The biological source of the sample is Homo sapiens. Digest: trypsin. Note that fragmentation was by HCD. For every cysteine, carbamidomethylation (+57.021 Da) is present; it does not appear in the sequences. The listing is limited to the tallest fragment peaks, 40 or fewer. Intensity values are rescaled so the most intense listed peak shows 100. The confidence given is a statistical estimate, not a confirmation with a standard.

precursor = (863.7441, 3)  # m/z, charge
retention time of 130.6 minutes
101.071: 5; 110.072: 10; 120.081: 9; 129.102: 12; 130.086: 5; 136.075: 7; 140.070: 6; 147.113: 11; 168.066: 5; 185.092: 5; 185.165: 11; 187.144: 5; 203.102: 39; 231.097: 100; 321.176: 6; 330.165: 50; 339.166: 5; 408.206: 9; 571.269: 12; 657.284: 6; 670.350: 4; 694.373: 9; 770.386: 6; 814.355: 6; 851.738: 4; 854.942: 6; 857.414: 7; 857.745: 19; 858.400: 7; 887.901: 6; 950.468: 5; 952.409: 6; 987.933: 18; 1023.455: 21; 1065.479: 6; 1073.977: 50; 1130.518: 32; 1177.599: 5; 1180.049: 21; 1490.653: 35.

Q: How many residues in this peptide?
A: The peptide is 23 residues long.

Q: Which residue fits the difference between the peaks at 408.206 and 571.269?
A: A gap of 163.063 fits tyrosine (Y), residue mass 163.063.

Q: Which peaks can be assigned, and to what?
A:
y1 +K: 147.113
y3 +SS: 321.176
y4 +S: 408.206
y5 +Y: 571.269
y13: 1490.653
y14²⁺ +H: 814.355
y15²⁺ +F: 887.901
y16²⁺ +E: 952.409
y17²⁺ +A: 987.933
y18²⁺ +A: 1023.455
y19²⁺ +T: 1073.977
y20²⁺ +I: 1130.518
y21²⁺ +V: 1180.049
b2 +TE: 231.097
b3 +V: 330.165
y1-H2O: 129.102
y1-NH3: 130.086
a2: 203.102
Imm-H: 110.072
Imm-F: 120.081
Imm-Y: 136.075

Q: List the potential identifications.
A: TEVITAAEFHPNSCNTFVYSSSK
Confidence in the match: 90%

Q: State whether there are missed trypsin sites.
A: It has none.